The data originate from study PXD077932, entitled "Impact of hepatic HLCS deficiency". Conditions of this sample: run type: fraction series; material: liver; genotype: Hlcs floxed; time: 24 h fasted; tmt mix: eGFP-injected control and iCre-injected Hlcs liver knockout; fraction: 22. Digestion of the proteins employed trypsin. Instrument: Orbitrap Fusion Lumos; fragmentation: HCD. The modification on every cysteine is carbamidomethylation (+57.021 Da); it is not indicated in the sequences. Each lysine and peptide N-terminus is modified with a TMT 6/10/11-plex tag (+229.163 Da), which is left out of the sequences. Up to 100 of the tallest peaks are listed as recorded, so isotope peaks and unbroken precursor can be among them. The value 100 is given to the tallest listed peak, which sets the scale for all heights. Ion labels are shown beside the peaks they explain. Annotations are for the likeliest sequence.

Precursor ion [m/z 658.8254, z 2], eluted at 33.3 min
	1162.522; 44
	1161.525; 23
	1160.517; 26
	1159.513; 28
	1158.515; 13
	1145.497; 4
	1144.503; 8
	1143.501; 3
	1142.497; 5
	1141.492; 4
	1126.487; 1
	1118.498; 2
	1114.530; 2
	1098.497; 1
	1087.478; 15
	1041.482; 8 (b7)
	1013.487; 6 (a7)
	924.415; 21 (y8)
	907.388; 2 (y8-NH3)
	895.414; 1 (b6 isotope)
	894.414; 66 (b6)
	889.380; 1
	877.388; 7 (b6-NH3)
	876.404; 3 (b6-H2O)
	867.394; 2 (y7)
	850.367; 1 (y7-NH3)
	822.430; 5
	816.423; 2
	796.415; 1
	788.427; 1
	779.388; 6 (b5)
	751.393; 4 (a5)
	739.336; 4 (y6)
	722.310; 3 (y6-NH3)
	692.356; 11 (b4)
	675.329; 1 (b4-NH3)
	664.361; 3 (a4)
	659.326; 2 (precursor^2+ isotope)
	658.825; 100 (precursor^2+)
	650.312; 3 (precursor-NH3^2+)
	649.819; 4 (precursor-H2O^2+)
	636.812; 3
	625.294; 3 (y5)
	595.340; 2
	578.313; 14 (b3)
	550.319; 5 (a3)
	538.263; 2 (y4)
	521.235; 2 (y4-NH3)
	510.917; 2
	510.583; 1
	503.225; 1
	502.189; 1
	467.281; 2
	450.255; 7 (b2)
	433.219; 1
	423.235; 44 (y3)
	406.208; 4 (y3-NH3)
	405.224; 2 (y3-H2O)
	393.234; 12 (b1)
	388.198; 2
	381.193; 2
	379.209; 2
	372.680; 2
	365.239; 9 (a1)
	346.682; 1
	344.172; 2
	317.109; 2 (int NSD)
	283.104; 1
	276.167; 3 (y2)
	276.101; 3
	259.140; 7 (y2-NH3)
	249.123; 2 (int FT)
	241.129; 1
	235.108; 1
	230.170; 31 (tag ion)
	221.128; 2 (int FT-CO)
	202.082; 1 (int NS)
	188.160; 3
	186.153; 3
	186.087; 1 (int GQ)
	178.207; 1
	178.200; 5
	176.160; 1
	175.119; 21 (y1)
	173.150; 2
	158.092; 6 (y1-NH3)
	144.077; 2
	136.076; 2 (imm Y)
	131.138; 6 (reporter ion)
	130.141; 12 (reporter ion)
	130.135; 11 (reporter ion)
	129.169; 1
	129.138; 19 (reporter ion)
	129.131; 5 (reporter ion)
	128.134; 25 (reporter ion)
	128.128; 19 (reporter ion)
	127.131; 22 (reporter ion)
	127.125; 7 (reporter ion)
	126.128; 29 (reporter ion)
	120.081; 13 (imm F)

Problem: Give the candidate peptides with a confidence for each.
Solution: YGQNSDFTR - firm

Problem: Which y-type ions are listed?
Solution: y1, y2, y3, y4, y5, y6, y7 and y8.

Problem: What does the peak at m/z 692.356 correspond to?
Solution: m/z 692.356 is labelled b4, which refers to the first 4 residues (YGQN), charge 1+.

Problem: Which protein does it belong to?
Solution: Signal recognition particle subunit SRP72 (Srp72, F8VQC1), residues 21 to 29.